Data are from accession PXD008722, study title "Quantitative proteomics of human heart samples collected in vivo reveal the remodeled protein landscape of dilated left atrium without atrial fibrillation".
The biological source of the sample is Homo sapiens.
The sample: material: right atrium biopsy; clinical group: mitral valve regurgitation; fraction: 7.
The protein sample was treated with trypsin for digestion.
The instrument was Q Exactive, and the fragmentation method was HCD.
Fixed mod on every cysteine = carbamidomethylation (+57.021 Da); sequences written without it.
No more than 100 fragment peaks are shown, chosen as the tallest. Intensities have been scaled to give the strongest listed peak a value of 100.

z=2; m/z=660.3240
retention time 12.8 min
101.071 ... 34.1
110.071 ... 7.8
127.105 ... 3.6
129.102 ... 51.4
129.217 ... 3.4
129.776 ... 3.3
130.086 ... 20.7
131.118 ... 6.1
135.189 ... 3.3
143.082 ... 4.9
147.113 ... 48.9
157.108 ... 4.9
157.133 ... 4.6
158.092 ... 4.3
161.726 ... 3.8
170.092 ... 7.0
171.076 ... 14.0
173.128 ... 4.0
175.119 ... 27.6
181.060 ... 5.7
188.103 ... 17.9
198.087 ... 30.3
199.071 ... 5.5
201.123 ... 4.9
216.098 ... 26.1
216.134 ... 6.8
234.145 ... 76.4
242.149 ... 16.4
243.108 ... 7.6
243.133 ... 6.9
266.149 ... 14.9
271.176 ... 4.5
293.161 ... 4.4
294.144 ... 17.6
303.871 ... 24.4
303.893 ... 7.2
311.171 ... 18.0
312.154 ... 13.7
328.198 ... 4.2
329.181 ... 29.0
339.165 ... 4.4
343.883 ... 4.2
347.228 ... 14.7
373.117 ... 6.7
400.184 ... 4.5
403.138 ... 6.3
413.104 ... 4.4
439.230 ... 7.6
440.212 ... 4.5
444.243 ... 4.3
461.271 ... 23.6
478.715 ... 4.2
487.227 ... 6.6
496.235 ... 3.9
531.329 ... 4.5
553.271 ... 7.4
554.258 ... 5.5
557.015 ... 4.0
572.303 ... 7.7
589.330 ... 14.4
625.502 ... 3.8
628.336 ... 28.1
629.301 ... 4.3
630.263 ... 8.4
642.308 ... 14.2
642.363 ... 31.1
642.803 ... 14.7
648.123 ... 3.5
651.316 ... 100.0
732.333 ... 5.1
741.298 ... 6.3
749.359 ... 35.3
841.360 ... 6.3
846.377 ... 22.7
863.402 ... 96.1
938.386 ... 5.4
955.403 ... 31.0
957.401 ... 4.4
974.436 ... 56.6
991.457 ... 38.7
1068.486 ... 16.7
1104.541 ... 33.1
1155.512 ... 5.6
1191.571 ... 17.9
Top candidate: QSLQNCQNLSK
Posterior probability: 99%
Modifications: only the fixed ones; Chemical formula: C52H90N18O20S; Calculated mass: 1318.6299 Da; Precursor mass error: +2.6 ppm; From protein: Girdin (CCDC88A, Q3V6T2); Residues: 519-529; Taxon: Homo sapiens; Observed mass: 1318.633 Da
Fragment matches: 147.113 is y1 | 234.145 is y2 | 347.228 is y3 | 461.271 is y4 | 589.330 is y5 | 749.359 is y6 | 863.402 is y7 | 991.457 is y8 | 496.235 is y8^2 | 1104.541 is y9 | 1191.571 is y10 | 216.098 is b2 | 329.181 is b3 | 129.102 is y1-H2O | 130.086 is y1-NH3 | 216.134 is y2-H2O | 444.243 is y4-NH3 | 572.303 is y5-NH3 | 732.333 is y6-NH3 | 846.377 is y7-NH3 | 974.436 is y8-NH3 | 487.227 is y8-H2O^2 | 198.087 is b2-H2O | 199.071 is b2-NH3 | 311.171 is b3-H2O | 312.154 is b3-NH3 | 439.230 is b4-H2O | 440.212 is b4-NH3 | 553.271 is b5-H2O | 554.258 is b5-NH3 | 841.360 is b7-H2O | 955.403 is b8-H2O | 1068.486 is b9-H2O | 1155.512 is b10-H2O | 101.071 is a1 | 188.103 is a2 | 651.316 is p-H2O^2 | 173.128 is int(SL-CO) | 201.123 is int(SL) | 242.149 is int(LQ) | 243.108 is int(QN) | 403.138 is int(QNC)